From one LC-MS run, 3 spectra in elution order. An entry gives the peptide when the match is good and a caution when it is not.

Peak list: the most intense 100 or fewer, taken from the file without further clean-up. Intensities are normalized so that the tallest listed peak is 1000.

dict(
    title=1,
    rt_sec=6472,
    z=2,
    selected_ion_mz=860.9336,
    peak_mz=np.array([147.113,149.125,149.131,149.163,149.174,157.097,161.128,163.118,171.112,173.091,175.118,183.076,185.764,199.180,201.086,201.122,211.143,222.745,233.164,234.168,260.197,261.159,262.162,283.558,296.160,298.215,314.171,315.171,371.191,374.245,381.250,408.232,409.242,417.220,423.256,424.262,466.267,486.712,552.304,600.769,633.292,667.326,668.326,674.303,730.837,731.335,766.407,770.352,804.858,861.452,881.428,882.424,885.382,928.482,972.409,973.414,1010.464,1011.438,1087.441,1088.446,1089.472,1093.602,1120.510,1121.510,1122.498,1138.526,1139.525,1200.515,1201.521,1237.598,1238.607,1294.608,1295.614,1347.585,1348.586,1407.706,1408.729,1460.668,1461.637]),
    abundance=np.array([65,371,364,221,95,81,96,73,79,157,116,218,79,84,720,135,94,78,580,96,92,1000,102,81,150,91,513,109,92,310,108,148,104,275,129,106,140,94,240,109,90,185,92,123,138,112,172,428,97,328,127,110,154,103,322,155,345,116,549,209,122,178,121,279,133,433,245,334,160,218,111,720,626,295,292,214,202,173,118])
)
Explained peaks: nothing assigned
Suggested sequence: not identified

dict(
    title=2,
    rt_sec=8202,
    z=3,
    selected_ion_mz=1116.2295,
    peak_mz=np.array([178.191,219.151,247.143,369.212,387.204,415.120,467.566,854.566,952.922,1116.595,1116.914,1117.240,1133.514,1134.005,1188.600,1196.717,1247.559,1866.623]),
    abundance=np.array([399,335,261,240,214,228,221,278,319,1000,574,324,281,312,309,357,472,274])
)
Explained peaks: 854.566 [y8], 1196.717 [y11 +DIN], 247.143 [b2 +FV], 952.922 [b17++], 1133.514 [b20++ +FVD], 387.204 [b4-H2O], 219.151 [a2], 369.212 [internal-PLTG]
Suggested sequence: FVSAIEGMHPNQED[Dehydrated]HETFVDINPLTGIILK
Match confidence: 15%
Alternatives: FVS[Dehydrated]AIEGMHPNQEDHETFVDINPLTGIILK, 10%; FVSAIEGMHPNQEDHET[Dehydrated]FVDINPLTGIILK, 5%

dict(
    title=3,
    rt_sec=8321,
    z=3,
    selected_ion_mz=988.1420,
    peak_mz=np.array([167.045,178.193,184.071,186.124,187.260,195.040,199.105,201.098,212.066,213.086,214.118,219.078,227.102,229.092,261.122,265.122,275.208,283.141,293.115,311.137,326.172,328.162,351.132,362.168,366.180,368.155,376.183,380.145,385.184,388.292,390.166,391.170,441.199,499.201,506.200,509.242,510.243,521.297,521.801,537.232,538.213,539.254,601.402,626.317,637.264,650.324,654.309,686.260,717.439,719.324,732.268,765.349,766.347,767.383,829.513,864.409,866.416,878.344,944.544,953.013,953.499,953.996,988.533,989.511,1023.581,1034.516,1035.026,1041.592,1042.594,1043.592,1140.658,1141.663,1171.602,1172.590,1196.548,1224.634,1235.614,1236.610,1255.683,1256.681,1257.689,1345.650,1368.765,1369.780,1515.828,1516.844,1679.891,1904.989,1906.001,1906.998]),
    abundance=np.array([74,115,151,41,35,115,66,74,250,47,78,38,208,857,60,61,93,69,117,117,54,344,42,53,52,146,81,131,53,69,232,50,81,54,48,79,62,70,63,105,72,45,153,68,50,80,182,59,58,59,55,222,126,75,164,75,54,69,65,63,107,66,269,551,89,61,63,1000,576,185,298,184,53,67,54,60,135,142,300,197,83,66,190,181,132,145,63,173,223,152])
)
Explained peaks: 275.208 [y2 +KK], 388.292 [y3 +I], 601.402 [y5 +NV], 829.513 [y7 +LD], 944.544 [y8 +D], 1041.592 [y9 +P], 521.297 [y9++], 1140.658 [y10 +V], 1255.683 [y11 +D], 1368.765 [y12 +L], 1515.828 [y13 +F], 1904.989 [y16 +PEY], 953.013 [y16++], 1034.516 [y17++ +Y], 229.092 [b2 +NN], 328.162 [b3 +V], 385.184 [b4 +G], 1023.581 [y9-H2O], 1171.602 [y19-H2O++], 212.066 [b2-NH3], 311.137 [b3-NH3], 368.155 [b4-NH3], 499.201 [b5-NH3], 878.344 [b8-NH3], 201.098 [a2], 186.124 [internal-NV-CO], 213.086 [internal-PD], 214.118 [internal-NV], 219.078 [internal-MS], 227.102 [internal-PE], 261.122 [internal-YP], 293.115 [internal-YE], 326.172 [internal-PDL], 376.183 [internal-FLD], 380.145 [internal-SYE], 390.166 [internal-EYP], 441.199 [internal-PDLD], 537.232 [internal-PEYF], 654.309 [internal-PDLDNV], 765.349 [internal-PEYFLD], 391.170 [internal-EYP iso1], 521.801 [y9++ iso1], 766.347 [internal-PEYFLD iso1], 1035.026 [y17++ iso1], 1042.594 [y9 iso1], 1043.592 [y9 iso2], 1141.663 [y10 iso1], 1256.681 [y11 iso1], 1257.689 [y11 iso2], 1369.780 [y12 iso1], 1516.844 [y13 iso1], 1906.001 [y16 iso1], 1906.998 [y16 iso2]
Suggested sequence: NNVGMSYEYPEYFLDVPDLDNVIKK
Match confidence: 99%
Elemental formula: C135H200N30O43S; Theoretical neutral mass: 2961.4106 Da; Mass error: -2.2 ppm; Organism: Homo sapiens

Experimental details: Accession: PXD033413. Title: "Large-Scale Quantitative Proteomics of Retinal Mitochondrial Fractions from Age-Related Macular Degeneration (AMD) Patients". Source species: Homo sapiens. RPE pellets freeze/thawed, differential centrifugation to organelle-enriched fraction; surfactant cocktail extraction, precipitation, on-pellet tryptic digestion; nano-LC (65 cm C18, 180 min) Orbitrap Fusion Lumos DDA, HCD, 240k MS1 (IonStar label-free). Sample details: material: retinal pigment epithelium, organelle-enriched fraction; clinical group: early AMD (Minnesota Grading System stage 2). The digestion used trypsin. Analysis was carried out on Orbitrap Fusion Lumos.